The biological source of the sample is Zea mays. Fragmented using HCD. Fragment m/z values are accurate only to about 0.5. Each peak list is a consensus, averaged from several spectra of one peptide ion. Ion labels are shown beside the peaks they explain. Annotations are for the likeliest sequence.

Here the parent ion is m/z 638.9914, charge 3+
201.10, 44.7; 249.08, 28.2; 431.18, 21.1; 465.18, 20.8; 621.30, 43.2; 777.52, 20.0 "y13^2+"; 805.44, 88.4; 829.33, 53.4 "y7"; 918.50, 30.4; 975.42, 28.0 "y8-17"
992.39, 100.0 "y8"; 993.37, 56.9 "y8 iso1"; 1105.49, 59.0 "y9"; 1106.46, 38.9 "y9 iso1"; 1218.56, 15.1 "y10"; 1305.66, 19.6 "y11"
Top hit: TLFFTSLLYNNTTDHK [90%]
Modified residues: none
Formula: C88H131N21O27
Monoisotopic mass: 1913.9523 Da
Order not shown by the fragments: T1-F3, F4-T5, N10-K16